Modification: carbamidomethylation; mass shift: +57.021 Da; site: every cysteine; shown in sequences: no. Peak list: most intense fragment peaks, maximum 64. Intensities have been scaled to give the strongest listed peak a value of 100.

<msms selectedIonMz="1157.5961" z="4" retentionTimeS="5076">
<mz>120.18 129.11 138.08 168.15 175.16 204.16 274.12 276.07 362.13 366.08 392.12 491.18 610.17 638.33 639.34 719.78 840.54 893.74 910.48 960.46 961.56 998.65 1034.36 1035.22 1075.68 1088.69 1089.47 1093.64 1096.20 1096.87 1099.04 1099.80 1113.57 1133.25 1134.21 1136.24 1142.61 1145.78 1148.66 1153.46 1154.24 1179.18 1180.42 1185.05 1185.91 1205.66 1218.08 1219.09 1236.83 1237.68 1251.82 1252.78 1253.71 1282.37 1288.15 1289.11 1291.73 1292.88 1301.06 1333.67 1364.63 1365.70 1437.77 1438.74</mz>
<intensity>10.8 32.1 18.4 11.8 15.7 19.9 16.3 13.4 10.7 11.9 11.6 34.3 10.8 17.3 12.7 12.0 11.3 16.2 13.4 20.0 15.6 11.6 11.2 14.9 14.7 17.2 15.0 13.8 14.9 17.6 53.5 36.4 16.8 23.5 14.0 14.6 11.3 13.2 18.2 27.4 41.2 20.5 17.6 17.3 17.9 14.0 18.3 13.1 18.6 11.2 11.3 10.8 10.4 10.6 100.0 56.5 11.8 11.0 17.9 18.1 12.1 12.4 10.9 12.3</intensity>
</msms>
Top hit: VFDEFKPLVEEPQNLIKQN(+0.98)CELFEQLGEYKFQNALLVR isolated at M+1
Reliability: 70%
Identified fragments: 120.18 is immonium F, 175.16 is y1+, 274.12 is y2+, 362.13 is b3+, 491.18 is b4+, 638.33 is b5+, 893.74 is b15++, 960.46 is y8+, 961.56 is y8+ isotope, 1075.68 is b9+, 1088.69 is y9+, 1099.04 is y18++ or y27+++, 1179.18 is y19++, 1236.83 is y20++, 1251.82 is y10+, 1252.78 is y10+ isotope, 1288.15 is y32+++, 1291.73 is y21-H2O++, 1301.06 is y21++, 1333.67 is b11+, 1364.63 is y22++, 1437.77 is y12+

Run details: The biological material was derived from Homo sapiens. Experimental condition: material: cerebrospinal fluid; clinical group: non-pregnant. The peptides result from digestion with trypsin. Fragmentation by HCD; spectra measured on Orbitrap Fusion Lumos. The fragment scans are low resolution (about ±0.5 m/z).